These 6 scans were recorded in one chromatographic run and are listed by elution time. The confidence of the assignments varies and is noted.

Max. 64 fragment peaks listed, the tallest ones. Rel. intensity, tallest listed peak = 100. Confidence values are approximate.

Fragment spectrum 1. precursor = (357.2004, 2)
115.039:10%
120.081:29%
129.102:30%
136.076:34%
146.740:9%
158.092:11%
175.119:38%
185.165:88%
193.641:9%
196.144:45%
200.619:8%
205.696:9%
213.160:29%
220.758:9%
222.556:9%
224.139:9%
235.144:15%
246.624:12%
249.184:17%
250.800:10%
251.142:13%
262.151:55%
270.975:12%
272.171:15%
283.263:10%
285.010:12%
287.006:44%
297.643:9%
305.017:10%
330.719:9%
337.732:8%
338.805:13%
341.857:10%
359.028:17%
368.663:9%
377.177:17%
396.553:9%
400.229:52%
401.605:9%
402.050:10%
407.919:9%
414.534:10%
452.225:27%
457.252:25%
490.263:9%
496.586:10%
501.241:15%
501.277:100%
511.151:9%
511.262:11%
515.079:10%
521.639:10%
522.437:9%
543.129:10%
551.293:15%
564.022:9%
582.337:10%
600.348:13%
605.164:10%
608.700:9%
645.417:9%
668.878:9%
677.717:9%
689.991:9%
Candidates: no reliable match

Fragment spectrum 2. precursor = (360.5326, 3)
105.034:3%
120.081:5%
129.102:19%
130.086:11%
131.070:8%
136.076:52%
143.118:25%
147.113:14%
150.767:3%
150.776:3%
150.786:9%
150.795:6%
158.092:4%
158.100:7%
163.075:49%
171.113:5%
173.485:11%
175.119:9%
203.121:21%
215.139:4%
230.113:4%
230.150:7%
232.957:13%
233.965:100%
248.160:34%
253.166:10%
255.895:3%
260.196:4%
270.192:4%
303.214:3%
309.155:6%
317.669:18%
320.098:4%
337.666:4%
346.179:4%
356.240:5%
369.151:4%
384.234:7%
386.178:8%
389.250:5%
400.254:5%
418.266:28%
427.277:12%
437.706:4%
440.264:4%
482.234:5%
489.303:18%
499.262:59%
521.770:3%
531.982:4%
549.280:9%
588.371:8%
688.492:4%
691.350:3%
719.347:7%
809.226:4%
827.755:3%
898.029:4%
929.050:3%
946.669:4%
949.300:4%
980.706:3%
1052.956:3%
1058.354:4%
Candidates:
* LRNDYGITK	99%
Marked peaks:
m/z 129.102: y1-H2O
m/z 130.086: y1-NH3
m/z 136.076: immonium Y
m/z 147.113: y1
m/z 230.150: y2-H2O
m/z 248.160: y2
m/z 253.166: b2-NH3
m/z 270.192: b2
m/z 356.240: a3
m/z 384.234: b3
m/z 386.178: int RND
m/z 400.254: y4-H2O
m/z 418.266: y4
m/z 482.234: b4-NH3
m/z 499.262: b4
m/z 691.350: a6
m/z 719.347: b6

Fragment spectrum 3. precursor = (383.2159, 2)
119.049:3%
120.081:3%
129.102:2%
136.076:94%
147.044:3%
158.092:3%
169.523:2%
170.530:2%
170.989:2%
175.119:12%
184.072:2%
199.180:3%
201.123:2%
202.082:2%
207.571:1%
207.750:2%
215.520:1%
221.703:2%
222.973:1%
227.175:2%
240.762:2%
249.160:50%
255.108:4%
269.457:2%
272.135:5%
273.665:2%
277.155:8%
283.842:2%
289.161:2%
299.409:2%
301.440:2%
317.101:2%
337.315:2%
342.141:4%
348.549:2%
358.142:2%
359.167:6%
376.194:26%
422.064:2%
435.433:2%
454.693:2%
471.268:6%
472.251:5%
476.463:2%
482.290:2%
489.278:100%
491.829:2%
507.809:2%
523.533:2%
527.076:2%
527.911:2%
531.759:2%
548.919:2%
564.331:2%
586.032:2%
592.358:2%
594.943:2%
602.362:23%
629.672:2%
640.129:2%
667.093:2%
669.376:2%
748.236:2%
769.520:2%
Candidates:
* YILGSGR	70%
Marked peaks:
m/z 136.076: immonium Y
m/z 158.092: y1-NH3
m/z 175.119: y1
m/z 184.072: int GSG-H2O
m/z 199.180: int IL-CO
m/z 202.082: int GSG
m/z 227.175: int IL
m/z 249.160: a2
m/z 277.155: b2
m/z 359.167: y4-NH3
m/z 376.194: y4
m/z 471.268: y5-H2O
m/z 472.251: y5-NH3
m/z 489.278: y5
m/z 602.362: y6

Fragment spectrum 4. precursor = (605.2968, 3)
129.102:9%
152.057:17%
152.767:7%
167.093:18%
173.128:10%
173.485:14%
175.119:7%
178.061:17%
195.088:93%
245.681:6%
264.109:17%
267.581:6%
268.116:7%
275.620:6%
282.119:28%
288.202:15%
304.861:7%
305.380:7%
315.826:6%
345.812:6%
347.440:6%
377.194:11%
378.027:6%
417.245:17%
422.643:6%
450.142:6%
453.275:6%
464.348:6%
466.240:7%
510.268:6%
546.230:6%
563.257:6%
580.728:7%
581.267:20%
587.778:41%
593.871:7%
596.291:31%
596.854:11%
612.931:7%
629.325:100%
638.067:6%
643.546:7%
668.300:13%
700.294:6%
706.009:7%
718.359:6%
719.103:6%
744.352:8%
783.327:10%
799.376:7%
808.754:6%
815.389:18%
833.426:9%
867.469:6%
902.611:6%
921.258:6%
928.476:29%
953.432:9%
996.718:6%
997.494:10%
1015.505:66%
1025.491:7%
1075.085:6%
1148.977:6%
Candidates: unknown

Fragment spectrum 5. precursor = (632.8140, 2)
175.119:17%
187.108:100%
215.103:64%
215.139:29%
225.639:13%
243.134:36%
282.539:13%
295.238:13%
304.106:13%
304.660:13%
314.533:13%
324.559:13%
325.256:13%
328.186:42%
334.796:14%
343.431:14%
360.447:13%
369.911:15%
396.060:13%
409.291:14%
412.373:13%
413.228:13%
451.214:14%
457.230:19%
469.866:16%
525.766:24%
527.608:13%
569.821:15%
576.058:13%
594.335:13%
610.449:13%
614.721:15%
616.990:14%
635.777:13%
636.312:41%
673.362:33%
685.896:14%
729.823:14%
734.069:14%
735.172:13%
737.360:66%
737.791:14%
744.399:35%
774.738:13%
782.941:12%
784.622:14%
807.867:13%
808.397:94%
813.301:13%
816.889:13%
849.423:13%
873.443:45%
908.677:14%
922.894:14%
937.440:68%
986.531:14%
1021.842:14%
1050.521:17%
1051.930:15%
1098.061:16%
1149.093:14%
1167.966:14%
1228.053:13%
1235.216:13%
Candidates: unassigned

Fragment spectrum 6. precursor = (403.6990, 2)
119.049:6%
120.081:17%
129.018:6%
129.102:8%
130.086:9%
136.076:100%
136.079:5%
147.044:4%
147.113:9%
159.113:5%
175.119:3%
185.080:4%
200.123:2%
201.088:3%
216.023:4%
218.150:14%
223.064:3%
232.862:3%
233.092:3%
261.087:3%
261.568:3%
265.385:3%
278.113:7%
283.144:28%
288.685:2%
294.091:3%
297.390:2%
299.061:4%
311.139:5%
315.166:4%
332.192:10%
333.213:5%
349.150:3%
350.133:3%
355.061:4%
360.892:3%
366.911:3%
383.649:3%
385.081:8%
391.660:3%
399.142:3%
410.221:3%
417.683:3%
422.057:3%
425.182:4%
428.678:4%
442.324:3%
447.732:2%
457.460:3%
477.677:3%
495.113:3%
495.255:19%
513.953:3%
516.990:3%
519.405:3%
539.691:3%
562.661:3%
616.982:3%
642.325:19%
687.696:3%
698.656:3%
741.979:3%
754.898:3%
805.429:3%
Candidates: none found

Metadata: Taxonomy: Chlamydomonas reinhardtii. Soluble secretome of mating Chlamydomonas reinhardtii gametes (plus and minus mixed) was analysed to find proteases and cleaved extracellular matrix proteins such as pherophorins. Proteins were fractionated by SDS-PAGE gel slices and identified by LC-MS/MS. Runs are replicate secretome preparations without a comparison between conditions. Experimental condition: material: soluble secretome of mating gametes; extract: SDS-PAGE gel slice, tryptic digest. Proteolytic enzyme: trypsin. Spectra were acquired on Orbitrap Fusion.